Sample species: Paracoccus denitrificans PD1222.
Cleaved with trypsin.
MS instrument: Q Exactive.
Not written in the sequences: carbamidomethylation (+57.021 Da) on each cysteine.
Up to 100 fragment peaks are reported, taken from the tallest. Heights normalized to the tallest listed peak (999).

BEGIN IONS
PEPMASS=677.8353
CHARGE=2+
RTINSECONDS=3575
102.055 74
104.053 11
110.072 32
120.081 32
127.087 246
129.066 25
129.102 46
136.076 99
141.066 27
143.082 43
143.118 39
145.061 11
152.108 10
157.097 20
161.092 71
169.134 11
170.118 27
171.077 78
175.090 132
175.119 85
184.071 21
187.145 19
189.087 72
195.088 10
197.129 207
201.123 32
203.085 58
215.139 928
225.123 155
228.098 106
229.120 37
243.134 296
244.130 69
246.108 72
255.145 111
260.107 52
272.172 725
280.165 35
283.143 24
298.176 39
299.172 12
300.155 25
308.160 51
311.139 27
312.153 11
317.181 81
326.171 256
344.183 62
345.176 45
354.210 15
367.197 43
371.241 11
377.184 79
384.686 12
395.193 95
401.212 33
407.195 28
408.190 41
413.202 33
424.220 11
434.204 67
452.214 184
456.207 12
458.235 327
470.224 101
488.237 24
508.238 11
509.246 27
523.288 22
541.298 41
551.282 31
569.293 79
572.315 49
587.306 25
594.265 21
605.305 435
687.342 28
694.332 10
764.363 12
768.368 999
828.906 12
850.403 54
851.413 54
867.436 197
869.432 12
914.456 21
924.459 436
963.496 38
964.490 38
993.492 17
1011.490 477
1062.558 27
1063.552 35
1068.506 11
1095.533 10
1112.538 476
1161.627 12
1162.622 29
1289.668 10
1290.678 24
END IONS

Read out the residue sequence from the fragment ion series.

At charge 2+, a precursor m/z of 677.8353 gives a neutral mass of 1353.656 Da.

y series, read from the C-terminus, beginning at water plus a proton (19.018):
y1 175.119: +156.101 = R
y2 272.172: +97.053 = P
y3 401.212: +129.040 = E
y4 458.235: +57.023 = G
y5 605.305: +147.070 = F
y6 768.368: +163.063 = Y
y7 867.436: +99.068 = V
y8 924.459: +57.023 = G
y9 1011.490: +87.031 = S
y10 1112.538: +101.048 = T
Interval from the last y ion to the full peptide (MH+): 242.13 = maybe E + L/I, or K + N; order not shown

Starting from a proton (1.007), the b series reads from the N-terminus:
b2 243.134: +242.127 = maybe E + L/I, or K + N; order not shown
b3 344.183: +101.049 = T
b5 488.237: +144.054 = maybe G + S; order not shown
b6 587.306: +99.069 = V

These steps get as far as [gap 242.127]TSGVYFGEPR, leaving the gaps open.

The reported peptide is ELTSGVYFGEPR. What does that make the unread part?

- EL: calculated 242.127, observed 242.127
Total: 1353.656 Da calculated, 1353.656 Da from the precursor.

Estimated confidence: confident
Fragment annotation:
175.119  y1
272.172  y2
401.212  y3
458.235  y4
605.305  y5
768.368  y6
384.686  y6^2
867.436  y7
924.459  y8
1011.490  y9
1112.538  y10
243.134  b2
344.183  b3
488.237  b5
587.306  b6
255.145  y2-NH3
850.403  y7-NH3
225.123  b2-H2O
326.171  b3-H2O
413.202  b4-H2O
470.224  b5-H2O
569.293  b6-H2O
102.055  a1
215.139  a2
129.102  int GV-CO
145.061  int SG
157.097  int GV
161.092  int TS-CO
171.077  int TS-H2O
189.087  int TS
228.098  int TSG-H2O
244.130  int SGV
246.108  int TSG
283.143  int YF-CO
311.139  int YF
345.176  int TSGV
407.195  int SGVY
120.081  immonium F
136.076  immonium Y
851.413  y7-NH3 isotope
Probably co-isolated: AMGIGDGHQVVIYDNSPVR, charge 3, m/z 676.67; its peaks: b2 203.085, b3 260.107, y3 371.241, y5 572.315, y6 687.342, y8 963.496, y9 1062.558, y10 1161.627